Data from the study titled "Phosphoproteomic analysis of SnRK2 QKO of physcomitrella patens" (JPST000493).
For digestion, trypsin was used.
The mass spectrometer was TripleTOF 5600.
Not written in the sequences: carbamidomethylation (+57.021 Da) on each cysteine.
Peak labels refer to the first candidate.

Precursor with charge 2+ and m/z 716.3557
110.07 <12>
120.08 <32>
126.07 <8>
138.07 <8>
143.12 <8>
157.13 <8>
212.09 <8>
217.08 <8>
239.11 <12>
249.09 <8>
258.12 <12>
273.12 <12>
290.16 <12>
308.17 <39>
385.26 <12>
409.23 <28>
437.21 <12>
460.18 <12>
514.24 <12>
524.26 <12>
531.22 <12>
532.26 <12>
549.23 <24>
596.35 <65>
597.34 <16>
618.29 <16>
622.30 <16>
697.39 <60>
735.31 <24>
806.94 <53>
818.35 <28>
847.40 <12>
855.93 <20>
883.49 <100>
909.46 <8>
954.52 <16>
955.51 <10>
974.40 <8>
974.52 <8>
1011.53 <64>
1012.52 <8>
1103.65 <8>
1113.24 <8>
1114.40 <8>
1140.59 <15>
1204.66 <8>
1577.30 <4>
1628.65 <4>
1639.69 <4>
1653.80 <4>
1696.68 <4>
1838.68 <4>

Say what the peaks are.
883.49 = y7 | 596.35 = y5 | 1011.53 = y9 | 697.39 = y6 | 120.08 = F immonium | 818.35 = b8-H2O | 549.23 = b6 | 735.31 = b7 | 954.52 = y8 | 1140.59 = y10 | 385.26 = y3 | 460.18 = b5-H2O | 531.22 = b6-H2O

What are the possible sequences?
{"SGFEGAWTPNPLR": "99%"}